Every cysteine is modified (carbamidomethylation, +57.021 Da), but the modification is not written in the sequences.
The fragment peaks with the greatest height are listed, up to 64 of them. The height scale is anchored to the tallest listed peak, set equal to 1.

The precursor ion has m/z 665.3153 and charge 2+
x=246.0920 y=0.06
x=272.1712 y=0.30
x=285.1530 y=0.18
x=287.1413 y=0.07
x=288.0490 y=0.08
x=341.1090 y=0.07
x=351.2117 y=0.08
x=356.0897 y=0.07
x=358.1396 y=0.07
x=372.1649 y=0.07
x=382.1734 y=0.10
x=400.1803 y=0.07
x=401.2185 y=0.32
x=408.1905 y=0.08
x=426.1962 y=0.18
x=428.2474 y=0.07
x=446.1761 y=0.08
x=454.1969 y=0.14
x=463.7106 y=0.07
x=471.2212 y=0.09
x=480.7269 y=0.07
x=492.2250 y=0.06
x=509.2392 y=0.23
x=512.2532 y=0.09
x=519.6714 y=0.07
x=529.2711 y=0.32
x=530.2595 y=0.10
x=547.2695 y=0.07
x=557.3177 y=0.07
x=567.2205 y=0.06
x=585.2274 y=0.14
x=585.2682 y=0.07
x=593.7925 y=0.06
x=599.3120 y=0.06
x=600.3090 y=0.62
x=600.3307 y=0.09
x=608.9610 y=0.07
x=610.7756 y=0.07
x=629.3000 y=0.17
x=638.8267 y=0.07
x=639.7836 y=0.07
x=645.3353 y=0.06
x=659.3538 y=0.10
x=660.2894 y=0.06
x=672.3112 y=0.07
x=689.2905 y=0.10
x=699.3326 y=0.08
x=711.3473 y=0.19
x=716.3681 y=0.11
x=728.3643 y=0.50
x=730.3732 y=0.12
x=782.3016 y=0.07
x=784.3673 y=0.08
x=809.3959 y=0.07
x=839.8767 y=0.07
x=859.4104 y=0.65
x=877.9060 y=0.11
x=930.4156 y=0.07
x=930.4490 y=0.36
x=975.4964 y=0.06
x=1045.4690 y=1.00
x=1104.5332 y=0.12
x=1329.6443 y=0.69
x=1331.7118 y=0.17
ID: NGIDAMQAQEPR - secure, 99%
Calculated monoisotopic mass: 1328.6143 Da | Explained intensity: 54% | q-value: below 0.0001 | Protein's organism: Caulobacter vibrioides | Measured neutral mass: 1328.616 Da | Stretches of unproven order: N1-I3, P11-R12
Peak identities:
  272.1712 y2
  285.1530 b3
  382.1734 b4-H2O
  400.1803 b4
  401.2185 y3
  426.1962 AQEP internal
  454.1969 b5-NH3
  471.2212 b5
  512.2532 y4-NH3
  529.2711 y4
  585.2274 b6-NH3
  600.3090 y5
  711.3473 y6-NH3
  728.3643 y6
  859.4104 y7
  930.4490 y8
  1045.4690 y9

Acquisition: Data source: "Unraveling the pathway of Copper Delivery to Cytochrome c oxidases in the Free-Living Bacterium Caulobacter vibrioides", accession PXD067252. Derived from Caulobacter vibrioides NA1000. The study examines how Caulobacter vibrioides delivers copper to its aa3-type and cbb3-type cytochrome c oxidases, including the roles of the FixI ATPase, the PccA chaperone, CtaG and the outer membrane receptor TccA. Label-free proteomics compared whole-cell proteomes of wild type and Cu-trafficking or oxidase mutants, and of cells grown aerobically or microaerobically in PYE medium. Conditions of this sample: strain: NA1000; material: whole cells. Proteolysis: trypsin. Which instrument? timsTOF Pro.